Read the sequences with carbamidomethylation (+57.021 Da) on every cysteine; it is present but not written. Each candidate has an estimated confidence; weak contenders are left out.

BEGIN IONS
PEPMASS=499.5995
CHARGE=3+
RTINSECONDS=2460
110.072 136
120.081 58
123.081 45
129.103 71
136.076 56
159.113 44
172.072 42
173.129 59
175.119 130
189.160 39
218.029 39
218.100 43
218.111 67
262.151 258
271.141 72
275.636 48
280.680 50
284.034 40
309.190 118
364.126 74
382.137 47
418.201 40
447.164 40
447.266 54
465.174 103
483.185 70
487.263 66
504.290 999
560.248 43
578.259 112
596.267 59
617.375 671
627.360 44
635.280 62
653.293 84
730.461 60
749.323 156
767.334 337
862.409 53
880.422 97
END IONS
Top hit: EDHTLGNIIK[+114.0429]SR, confident, 99%
Modified residues: a diglycine remnant of ubiquitin on K10; Formula: C62H105N21O22; Backbone bonds with an ion: 9 of 11; Source protein: Isoform 2 of DNA-directed RNA polymerase II subunit RPB11-b1 (POLR2J2, Q9GZM3-2); Residues: 37-48; Species: Homo sapiens; Measured neutral mass: 1495.777 Da; Residues whose order the peaks leave open: E1-H3
Interpreted peaks:
175.119	y1
262.151	y2
504.290	y3
617.375	y4
309.190	y4(2+)
730.461	y5
382.137	b3
483.185	b4
596.267	b5
653.293	b6
767.334	b7
880.422	b8
487.263	y3-NH3
364.126	b3-H2O
465.174	b4-H2O
578.259	b5-H2O
635.280	b6-H2O
749.323	b7-H2O
862.409	b8-H2O
172.072	internal GN
110.072	imm. H

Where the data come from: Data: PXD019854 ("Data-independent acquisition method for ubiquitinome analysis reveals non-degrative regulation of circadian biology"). The sample material stems from Homo sapiens. Sample conditions: strain: U2OS; material: cells; treatment: MG132 (proteasome inhibitor); dose: 10 µM; time: 4 h; medium: DMEM with 10% fetal bovine serum; extract: diGly (K-ε-GG) antibody enrichment; fraction: pool P1. Protease: trypsin. Instrument: Q Exactive (fragmentation by HCD).